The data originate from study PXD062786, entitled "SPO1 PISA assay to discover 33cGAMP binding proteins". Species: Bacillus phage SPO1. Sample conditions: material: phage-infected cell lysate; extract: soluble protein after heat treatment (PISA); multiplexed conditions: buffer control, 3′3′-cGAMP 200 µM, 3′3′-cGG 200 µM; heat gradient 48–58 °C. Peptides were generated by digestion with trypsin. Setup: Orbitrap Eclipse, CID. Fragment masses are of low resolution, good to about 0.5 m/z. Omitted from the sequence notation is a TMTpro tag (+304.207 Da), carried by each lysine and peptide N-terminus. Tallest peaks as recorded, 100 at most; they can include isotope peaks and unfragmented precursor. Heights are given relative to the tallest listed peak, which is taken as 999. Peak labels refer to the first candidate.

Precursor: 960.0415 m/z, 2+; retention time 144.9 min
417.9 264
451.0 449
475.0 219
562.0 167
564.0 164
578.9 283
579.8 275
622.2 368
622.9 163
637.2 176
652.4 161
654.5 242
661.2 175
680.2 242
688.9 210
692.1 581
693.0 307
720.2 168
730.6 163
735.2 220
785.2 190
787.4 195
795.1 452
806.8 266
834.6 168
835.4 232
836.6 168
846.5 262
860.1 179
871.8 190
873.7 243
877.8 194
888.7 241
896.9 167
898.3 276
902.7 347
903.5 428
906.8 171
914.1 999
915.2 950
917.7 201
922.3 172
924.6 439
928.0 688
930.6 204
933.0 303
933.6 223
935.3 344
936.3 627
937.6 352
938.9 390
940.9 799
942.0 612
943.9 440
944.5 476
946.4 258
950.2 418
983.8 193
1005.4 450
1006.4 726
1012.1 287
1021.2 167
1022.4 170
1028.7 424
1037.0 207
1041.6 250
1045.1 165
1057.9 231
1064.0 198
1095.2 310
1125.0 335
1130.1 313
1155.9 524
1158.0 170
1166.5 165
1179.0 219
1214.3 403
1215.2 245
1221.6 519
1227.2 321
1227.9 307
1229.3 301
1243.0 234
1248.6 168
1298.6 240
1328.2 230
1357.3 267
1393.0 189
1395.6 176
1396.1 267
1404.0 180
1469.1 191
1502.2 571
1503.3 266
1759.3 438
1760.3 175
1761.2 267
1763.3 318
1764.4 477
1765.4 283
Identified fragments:
m/z 451.0: y1
m/z 692.1: y3
m/z 1005.4: y6
m/z 417.9: b1
m/z 475.0: b2
m/z 622.2: b3
m/z 785.2: b4
m/z 914.1: b5
m/z 562.0: y2-NH3
m/z 693.0: y3+i
Possible identities:
1. LGFYEPTDIQK, fairly confident, 90%
Molecular formula: C77[13C]14H141N15[15N]4O25 | Calculated monoisotopic mass: 1918.0697 Da | Mass error: -0.7 ppm | Precursor neutral mass: 1918.068 Da